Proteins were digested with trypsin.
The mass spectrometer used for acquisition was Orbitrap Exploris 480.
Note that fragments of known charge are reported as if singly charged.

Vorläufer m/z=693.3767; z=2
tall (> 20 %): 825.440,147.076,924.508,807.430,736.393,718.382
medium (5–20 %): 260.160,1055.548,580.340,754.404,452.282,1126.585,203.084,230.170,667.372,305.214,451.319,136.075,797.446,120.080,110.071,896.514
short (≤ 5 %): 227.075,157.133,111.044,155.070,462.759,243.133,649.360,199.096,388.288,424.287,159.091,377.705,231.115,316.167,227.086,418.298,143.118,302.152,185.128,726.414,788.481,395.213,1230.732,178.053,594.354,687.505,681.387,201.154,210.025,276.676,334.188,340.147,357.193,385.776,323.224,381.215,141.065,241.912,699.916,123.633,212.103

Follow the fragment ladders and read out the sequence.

The precursor sits at m/z 693.3767 with charge 2+, so the neutral mass is 1384.739 Da.

In the b series, reading runs from the N-terminus and begins at a proton (1.007):
b1 452.282: +451.275 = F with the terminal +304.21
b2 580.340: +128.058 = Q
b3 667.372: +87.032 = S
b4 754.404: +87.032 = S
b5 825.440: +71.036 = A
b6 924.508: +99.068 = V
b7 1055.548: +131.040 = M
b8 1126.585: +71.037 = A
From the last b ion up to MH+ less water: 241.15 = a gap, perhaps L/I + Q

What the steps support is [+304.2071]-FQSSAVMA[241.15]; they leave the rest open.

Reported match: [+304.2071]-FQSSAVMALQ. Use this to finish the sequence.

- LQ: calculated 241.143, observed 241.15
Peptide mass: 1384.735 Da (calculated).

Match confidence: 99%
Peak identities:
120.080  imm F
147.076  y1
157.133  internal AL-CO
185.128  internal AL
203.084  internal MA
231.115  internal VM
243.133  y2-NH3
260.160  y2
302.152  internal AVM
305.214  whole tag
316.167  internal MAL
424.287  a1
452.282  b1
580.340  b2
649.360  b3-H2O
667.372  b3
726.414  a4
736.393  b4-H2O
754.404  b4
797.446  a5
807.430  b5-H2O
825.440  b5
896.514  a6
924.508  b6
1055.548  b7
1126.585  b8